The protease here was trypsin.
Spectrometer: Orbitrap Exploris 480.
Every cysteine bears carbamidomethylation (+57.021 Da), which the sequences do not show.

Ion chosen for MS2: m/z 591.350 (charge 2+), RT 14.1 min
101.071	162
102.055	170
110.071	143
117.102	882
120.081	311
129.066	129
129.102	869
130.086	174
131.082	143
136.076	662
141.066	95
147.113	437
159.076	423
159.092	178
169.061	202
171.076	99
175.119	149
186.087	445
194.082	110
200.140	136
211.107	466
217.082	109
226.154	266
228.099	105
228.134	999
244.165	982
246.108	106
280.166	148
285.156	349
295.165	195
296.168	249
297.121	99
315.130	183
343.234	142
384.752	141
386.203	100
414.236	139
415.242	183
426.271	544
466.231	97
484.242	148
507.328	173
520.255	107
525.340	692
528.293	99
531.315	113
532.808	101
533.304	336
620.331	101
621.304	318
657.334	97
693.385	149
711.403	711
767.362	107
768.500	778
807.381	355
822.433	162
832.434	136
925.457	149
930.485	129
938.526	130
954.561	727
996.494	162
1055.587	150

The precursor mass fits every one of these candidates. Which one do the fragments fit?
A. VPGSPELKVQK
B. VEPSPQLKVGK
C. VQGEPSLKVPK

Option C, VQGEPSLKVPK. Tally of matched b and y ions: 1 for A, 1 for B and 9 for C.

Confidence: secure
Interpreted peaks:
101.071  imm Q
102.055  imm E
129.102  y1-H2O
130.086  y1-NH3
147.113  y1
200.140  a2
211.107  b2-NH3
226.154  y2-H2O
228.134  b2
244.165  y2
285.156  b3
297.121  internal QGE-H2O
315.130  internal QGE
343.234  y3
384.752  y7 2+
426.271  internal PSLK
525.340  internal PSLKV
532.808  y10-H2O 2+
533.304  y10-NH3 2+
768.500  y7
822.433  b8-NH3
938.526  b9
954.561  y9